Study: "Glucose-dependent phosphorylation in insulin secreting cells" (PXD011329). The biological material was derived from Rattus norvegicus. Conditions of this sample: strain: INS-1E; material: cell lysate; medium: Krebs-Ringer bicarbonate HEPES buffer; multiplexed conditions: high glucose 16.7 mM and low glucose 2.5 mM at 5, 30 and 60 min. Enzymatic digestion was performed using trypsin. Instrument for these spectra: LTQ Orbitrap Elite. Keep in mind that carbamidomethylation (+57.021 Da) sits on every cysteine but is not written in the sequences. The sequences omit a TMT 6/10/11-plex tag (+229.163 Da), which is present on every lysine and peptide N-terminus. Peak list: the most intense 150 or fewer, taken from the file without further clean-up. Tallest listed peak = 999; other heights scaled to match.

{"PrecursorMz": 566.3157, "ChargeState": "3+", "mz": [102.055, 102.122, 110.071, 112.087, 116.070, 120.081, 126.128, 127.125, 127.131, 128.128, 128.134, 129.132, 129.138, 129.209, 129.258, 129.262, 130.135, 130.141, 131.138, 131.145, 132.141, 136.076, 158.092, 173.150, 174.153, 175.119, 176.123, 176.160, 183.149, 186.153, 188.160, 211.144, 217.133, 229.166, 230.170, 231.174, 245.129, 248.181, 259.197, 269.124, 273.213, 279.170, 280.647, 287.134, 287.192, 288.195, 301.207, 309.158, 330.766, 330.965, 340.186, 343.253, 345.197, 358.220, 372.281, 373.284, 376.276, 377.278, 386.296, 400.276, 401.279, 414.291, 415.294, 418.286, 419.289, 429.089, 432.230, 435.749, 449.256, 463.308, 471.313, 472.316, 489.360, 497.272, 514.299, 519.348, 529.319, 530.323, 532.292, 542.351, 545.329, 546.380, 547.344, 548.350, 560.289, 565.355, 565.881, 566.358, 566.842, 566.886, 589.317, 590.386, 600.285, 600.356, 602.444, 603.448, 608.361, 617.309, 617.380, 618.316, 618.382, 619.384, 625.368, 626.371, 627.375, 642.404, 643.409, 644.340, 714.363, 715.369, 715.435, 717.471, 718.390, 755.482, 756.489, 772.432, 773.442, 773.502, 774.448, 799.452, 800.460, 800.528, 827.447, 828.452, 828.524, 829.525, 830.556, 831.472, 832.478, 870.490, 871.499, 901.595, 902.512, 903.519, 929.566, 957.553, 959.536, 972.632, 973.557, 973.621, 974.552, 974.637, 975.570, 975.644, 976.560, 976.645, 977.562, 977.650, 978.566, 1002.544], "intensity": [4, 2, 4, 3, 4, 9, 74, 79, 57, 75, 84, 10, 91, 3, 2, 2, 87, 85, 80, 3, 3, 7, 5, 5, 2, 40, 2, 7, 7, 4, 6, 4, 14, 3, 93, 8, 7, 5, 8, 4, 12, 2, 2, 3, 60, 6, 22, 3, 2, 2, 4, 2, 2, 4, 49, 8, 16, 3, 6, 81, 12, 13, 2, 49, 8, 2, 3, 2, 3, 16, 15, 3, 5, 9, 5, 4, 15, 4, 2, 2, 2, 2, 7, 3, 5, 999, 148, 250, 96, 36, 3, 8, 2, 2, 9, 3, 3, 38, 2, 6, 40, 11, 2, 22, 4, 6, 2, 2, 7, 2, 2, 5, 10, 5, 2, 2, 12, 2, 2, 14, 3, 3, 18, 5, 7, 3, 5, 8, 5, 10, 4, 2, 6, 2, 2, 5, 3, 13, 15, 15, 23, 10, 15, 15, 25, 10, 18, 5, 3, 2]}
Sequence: DSQGPLPFYSK
Match confidence: very strong, 99%
Could also be: none found
Chemical formula: C73[13C]8H123N15[15N]2O22 | Theoretical neutral mass: 1695.9238 Da | Error: +0.9 ppm | Intensity explained: 30% | Bond coverage: 10 of 10 | Protein's organism: Rattus norvegicus | Residues the ladder does not order: none
Peak identities:
376.276	y1 +K
463.308	y2 +S
626.371	y3 +Y
773.442	y4 +F
870.490	y5 +P
435.749	y5^2+
345.197	b1 +D
432.230	b2 +S
560.289	b3 +Q
617.309	b4 +G
714.363	b5 +P
827.447	b6 +L
608.361	y3-18
600.285	b4-17
532.292	a3
589.317	a4
799.452	a6
120.081	F immonium
136.076	Y immonium
230.170	tag ion
126.128	reporter
127.125	reporter
127.131	reporter
128.128	reporter
128.134	reporter
129.132	reporter
129.138	reporter
130.135	reporter
130.141	reporter
131.138	reporter
131.145	reporter
132.141	reporter isotope
231.174	tag ion isotope
377.278	y1 isotope
618.316	b4 isotope
627.375	y3 isotope
715.369	b5 isotope
774.448	y4 isotope
800.460	a6 isotope
828.452	b6 isotope
871.499	y5 isotope